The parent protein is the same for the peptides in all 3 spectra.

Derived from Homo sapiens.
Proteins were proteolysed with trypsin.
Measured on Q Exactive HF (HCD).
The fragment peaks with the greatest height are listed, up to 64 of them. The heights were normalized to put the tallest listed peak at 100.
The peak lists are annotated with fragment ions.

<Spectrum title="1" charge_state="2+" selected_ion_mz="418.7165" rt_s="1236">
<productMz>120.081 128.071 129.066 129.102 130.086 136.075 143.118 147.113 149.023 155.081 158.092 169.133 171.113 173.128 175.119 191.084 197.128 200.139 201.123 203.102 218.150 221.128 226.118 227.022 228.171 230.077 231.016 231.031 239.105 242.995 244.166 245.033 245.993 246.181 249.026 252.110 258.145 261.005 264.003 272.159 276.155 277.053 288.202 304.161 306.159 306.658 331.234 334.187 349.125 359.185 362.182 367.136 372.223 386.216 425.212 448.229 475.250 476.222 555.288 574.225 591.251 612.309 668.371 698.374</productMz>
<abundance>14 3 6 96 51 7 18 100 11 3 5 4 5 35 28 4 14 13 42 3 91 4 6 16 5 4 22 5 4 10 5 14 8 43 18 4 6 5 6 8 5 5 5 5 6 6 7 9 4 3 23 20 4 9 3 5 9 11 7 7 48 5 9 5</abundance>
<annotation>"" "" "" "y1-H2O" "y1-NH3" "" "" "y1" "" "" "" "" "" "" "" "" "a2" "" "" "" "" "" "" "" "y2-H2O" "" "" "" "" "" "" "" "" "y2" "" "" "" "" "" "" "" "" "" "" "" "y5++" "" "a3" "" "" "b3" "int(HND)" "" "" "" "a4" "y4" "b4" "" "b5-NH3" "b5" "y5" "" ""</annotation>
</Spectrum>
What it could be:
1. (pyro)-QIHNDVK (confidence 99%)

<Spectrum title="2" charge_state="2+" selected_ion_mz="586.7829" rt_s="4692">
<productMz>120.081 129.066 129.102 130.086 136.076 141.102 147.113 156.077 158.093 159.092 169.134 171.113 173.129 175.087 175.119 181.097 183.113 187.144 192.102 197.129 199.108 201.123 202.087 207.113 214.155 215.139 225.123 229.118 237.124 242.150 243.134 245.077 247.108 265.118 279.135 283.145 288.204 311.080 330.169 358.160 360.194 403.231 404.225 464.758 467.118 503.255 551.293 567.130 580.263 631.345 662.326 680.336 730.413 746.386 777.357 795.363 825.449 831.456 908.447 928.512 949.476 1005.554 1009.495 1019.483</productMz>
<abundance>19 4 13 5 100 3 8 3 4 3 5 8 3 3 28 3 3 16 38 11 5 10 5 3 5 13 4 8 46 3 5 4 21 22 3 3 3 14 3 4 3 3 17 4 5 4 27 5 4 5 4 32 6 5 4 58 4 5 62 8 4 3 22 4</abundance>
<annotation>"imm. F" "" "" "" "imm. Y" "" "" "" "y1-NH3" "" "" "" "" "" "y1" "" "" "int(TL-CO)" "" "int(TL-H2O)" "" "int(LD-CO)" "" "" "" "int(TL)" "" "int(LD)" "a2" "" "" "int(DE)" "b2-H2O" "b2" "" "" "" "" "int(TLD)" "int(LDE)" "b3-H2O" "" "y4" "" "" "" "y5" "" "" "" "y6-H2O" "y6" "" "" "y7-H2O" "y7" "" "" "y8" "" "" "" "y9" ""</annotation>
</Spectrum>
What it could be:
1. YTLDEFGTAR (confidence 99%)

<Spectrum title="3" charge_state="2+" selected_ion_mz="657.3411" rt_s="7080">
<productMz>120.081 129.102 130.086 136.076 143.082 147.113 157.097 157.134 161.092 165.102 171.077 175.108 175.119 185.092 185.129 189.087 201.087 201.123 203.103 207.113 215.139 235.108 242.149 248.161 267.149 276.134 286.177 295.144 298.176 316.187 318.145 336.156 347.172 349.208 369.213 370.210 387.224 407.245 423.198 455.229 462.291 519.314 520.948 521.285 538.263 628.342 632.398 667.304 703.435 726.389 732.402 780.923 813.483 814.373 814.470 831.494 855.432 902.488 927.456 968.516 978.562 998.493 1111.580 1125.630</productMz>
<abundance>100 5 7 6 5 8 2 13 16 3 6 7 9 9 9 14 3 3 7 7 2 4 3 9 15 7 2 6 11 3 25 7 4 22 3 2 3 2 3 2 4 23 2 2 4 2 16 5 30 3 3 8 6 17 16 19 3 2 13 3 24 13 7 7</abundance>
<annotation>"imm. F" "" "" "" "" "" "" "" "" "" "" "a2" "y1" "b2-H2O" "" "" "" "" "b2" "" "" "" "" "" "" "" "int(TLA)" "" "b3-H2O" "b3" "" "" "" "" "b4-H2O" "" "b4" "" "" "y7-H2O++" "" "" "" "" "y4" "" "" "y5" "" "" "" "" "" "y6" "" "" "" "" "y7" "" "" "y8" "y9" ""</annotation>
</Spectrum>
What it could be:
1. TTLALFEFTDR (confidence 99%)

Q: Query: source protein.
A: Conserved oligomeric Golgi complex subunit 6 (COG6, Q9Y2V7).

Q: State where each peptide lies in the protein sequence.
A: QIHNDVK (191-197), YTLDEFGTAR (264-273), TTLALFEFTDR (510-520).

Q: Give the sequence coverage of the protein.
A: They account for 28 of the protein's 657 residues (4%).